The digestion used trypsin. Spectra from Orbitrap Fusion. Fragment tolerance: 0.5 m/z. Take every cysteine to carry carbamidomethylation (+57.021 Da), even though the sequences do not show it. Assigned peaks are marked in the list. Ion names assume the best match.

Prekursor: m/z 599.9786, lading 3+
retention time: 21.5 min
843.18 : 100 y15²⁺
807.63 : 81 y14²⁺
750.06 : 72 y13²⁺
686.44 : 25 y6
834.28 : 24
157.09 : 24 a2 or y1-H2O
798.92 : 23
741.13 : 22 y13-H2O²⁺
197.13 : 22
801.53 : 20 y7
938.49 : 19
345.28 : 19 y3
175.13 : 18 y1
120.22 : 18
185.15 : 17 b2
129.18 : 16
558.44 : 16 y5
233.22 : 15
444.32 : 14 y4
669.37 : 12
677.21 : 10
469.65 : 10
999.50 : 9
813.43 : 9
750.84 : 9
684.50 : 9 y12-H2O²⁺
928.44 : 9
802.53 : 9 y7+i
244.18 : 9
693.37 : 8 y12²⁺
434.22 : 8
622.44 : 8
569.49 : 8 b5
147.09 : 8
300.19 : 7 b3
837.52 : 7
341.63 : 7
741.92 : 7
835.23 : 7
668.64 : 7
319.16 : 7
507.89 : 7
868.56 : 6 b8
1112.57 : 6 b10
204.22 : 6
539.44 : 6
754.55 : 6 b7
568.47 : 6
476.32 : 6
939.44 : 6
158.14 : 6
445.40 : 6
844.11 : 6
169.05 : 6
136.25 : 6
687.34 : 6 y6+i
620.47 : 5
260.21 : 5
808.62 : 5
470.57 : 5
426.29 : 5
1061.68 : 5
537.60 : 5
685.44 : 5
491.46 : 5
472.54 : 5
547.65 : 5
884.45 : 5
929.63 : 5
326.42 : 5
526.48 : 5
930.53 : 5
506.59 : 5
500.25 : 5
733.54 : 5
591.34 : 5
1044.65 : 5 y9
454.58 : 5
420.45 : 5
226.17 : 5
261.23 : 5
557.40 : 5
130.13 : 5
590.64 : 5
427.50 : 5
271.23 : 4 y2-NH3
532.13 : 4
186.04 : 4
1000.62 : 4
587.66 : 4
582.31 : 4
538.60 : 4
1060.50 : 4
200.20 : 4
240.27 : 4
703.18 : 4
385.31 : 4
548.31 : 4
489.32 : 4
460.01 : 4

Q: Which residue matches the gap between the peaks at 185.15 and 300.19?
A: Here the gap is 115.04, a match for aspartate (D) with its residue mass of 115.03.

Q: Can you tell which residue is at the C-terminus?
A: R (arginine).

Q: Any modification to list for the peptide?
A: Nope.

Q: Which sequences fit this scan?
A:
1. IADLRGQNEDQNVGIR | 99%

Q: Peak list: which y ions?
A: y1, y3, y4, y5, y6, y7, y9, y12, y13, y14 and y15.